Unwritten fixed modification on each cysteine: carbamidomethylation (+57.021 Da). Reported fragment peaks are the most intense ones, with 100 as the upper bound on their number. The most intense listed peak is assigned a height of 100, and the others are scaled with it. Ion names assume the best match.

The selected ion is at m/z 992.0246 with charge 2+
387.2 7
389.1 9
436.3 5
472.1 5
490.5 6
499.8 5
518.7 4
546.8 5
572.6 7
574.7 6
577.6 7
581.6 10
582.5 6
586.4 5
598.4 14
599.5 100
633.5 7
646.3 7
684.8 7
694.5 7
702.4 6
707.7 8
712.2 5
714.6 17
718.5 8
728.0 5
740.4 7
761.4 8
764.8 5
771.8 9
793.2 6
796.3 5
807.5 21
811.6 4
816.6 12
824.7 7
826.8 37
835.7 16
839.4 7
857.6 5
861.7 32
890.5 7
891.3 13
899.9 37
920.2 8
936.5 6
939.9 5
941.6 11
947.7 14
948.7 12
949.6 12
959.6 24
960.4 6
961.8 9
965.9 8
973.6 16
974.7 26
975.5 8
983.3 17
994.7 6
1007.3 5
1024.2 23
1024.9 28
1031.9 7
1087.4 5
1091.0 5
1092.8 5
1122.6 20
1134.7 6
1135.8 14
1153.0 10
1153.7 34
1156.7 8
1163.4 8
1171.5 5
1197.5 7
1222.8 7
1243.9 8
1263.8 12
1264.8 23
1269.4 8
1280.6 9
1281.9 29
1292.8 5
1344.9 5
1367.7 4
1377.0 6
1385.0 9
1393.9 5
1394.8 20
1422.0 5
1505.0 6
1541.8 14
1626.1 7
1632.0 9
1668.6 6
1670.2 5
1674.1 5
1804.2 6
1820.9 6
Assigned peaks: 577.6 (y9^2+), 599.5 (y5), 702.4 (b6), 714.6 (y6), 771.8 (y12^2+), 826.8 (y13-18^2+), 835.7 (y13^2+), 861.7 (y7), 891.3 (y14-18^2+), 899.9 (y14^2+), 941.6 (b8-18), 947.7 (y15-18^2+), 959.6 (b8), 983.3 (precursor-18^2+), 1024.9 (y8), 1122.6 (b9), 1135.8 (y9-18), 1153.7 (y9), 1263.8 (y10-18), 1264.8 (y10-17), 1281.9 (y10), 1367.7 (b11-17), 1385.0 (b11), 1394.8 (y11), 1541.8 (y12)
Possible peptides: {"ALEQFLQEYFDGNLK(+6)R(+6)": "99%"}
Calculated mass: 1982.0300 Da
Precursor mass error: +2.3 ppm
Matched intensity: 49%
Bonds covered: 10 of 15
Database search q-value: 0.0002
Organism: Mus musculus
Measured neutral mass: 1982.035 Da

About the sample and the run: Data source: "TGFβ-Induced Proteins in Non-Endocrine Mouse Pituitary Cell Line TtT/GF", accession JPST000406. Material from Mus musculus was analysed. Sample details: strain: TtT/GF; material: cultured cells; silac mix: vehicle (light) and TGFβ (heavy); fraction: fraction 5. Cleavage enzyme: trypsin. For these measurements the instrument was LTQ Orbitrap. The fragment scans are low resolution (about ±0.5 m/z).